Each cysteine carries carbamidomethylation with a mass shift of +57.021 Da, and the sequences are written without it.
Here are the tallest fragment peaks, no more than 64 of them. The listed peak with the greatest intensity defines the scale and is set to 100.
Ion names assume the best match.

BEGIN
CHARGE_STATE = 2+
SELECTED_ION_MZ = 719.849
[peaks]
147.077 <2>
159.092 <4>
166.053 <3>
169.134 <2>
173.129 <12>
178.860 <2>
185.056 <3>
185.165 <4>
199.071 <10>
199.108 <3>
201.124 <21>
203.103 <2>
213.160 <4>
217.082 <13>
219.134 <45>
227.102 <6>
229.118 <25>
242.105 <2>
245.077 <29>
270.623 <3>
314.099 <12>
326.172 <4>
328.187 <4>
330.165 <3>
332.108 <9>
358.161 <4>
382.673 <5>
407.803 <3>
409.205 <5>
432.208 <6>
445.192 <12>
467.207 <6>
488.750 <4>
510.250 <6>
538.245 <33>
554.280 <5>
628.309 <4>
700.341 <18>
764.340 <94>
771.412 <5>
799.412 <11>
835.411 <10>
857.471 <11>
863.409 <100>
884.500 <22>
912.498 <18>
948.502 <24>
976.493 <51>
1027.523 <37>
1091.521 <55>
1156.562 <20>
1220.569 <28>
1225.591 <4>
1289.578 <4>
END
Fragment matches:
185.165 internal VL-CO
199.071 internal ES-H2O
199.108 internal PE-CO
201.124 y2-H2O
213.160 internal VL
217.082 internal ES
219.134 y2
227.102 internal PE
229.118 internal EV
245.077 internal DE
314.099 internal DES-H2O
326.172 internal PEV
328.187 internal VLD
330.165 y3-H2O
332.108 internal DES
358.161 internal LDE
382.673 b6++
432.208 b7++
445.192 y4-H2O
467.207 b3
488.750 b8++
510.250 a4
538.245 b4
554.280 internal PEVLD
700.341 b6-CH4SO
764.340 b6
799.412 b7-CH4SO
835.411 a7
863.409 b7
912.498 b8-CH4SO
948.502 a8
976.493 b8
1027.523 b9-CH4SO
1091.521 b9
1156.562 b10-CH4SO
1220.569 b10
1289.578 b11-H2O
Proposed peptide: RYM(ox)APEVLDESL
Certainty: 0.99
Other contenders: -
Molecular formula: C62H99N15O22S | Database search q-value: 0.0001 | Protein match: Bone morphogenetic protein receptor type-1A (Bmpr1a, P36895) | Order not fixed by the main ion series: R1-M3, P5-E6, S11-L12

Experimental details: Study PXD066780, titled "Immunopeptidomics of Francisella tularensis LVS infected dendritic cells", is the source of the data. The peptides were measured without protease digestion. Spectra were acquired on Q Exactive.